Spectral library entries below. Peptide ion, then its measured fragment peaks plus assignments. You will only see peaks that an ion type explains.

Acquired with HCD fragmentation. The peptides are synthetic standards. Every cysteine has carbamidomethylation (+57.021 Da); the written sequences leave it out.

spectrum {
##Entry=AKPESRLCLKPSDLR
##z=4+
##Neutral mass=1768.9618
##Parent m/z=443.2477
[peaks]
175.119	10 [y1]
183.113	6 [b2-NH3]
199.108	9 [int(PE-CO)]
200.139	12 [b2]
227.102	6 [int(PE)]
242.186	3 [int(LK)]
271.176	3 [y2-NH3]
282.108	3 [int(PSD-H2O)]
288.203	94 [y2]
294.161	22 [y5²⁺]
300.119	10 [int(PSD)]
326.674	4 [b6-NH3²⁺]
393.465	7 [y13⁴⁺]
393.717	6 [y13⁴⁺ 13C]
403.232	3 [y3]
428.211	3 [int(KPSD)]
448.919	6 [y11³⁺]
470.236	3 [int(PESR)]
490.262	13 [y4]
491.933	3 [y12³⁺]
524.284	62 [y13³⁺]
569.304	4 [y5-H2O]
570.289	4 [y5-NH3]
583.324	3 [b10-H2O²⁺]
587.315	100 [y5]
652.340	5 [b6-NH3]
664.362	2 [y11-NH3²⁺]
672.875	13 [y11²⁺]
715.412	6 [y6]
728.884	3 [y12-NH3²⁺]
737.397	22 [y12²⁺]
743.352	11 [int(PESRLC)]
}
How sure: 98%

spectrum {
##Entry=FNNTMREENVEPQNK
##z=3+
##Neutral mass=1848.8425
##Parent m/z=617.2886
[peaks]
102.055	5 [imm E]
120.081	100 [imm F]
129.103	32 [y1-H2O]
130.087	7 [y1-NH3]
147.113	10 [y1]
198.124	5 [int(PQ-CO)]
199.108	3 [int(EP-CO)]
209.092	7 [int(EP-H2O)]
226.119	25 [int(PQ)]
227.102	2 [int(EP)]
229.094	2 [int(NN)]
234.124	5 [a2]
243.108	2 [int(QN)]
243.145	3 [y2-H2O]
244.131	6 [y2-NH3]
245.093	13 [b2-NH3]
261.156	28 [y2]
262.118	11 [b2]
337.151	7 [int(EPQ-H2O)]
340.163	8 [int(PQN)]
343.162	2 [int(ENV)]
355.163	2 [int(EPQ)]
371.204	4 [y3-H2O]
372.187	8 [y3-NH3]
389.213	4 [y3]
468.257	4 [y4-H2O]
469.241	9 [y4-NH3]
486.268	51 [y4]
597.301	9 [y5-H2O]
598.294	3 [y5-NH3]
615.313	6 [y5]
737.857	2 [y12²⁺]
794.873	4 [y13²⁺]
828.415	3 [y7]
851.903	2 [y14²⁺]
1005.415	2 [b8-NH3]
1022.453	3 [b8]
1119.451	3 [b9-NH3]
1136.480	4 [b9]
1217.522	7 [b10-H2O]
}
How sure: 99%

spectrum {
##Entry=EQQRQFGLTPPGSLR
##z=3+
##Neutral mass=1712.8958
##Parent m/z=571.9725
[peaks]
112.087	4 [imm R-NH3]
120.081	41 [imm F]
143.118	8 [int(GL-CO)]
155.081	4 [int(PG)]
158.093	9 [y1-NH3]
171.113	10 [int(GL)]
175.119	35 [y1]
215.139	7 [int(LT)]
240.098	8 [b2-H2O]
240.134	5 [int(GSL-H2O)]
258.146	4 [int(GSL)]
265.159	19 [y5²⁺]
272.161	4 [int(GLT)]
313.685	36 [y6²⁺]
368.155	5 [b3-H2O]
428.706	4 [b7-H2O²⁺]
432.259	12 [y4]
512.286	8 [y5-NH3]
524.261	7 [b4-H2O]
529.310	93 [y5]
541.286	7 [int(QQRQ)]
542.270	7 [b4]
608.355	9 [y6-H2O]
609.339	12 [y6-NH3]
626.363	100 [y6]
652.316	14 [b5-H2O]
670.321	6 [b5]
727.415	14 [y7]
728.910	7 [y13²⁺]
799.382	4 [b6-H2O]
856.406	18 [b7-H2O]
874.417	26 [b7]
959.505	15 [a8]
969.495	5 [b8-H2O]
987.503	10 [b8]
1060.553	13 [a9]
1070.536	5 [b9-H2O]
1088.543	4 [b9]
}
How sure: 99%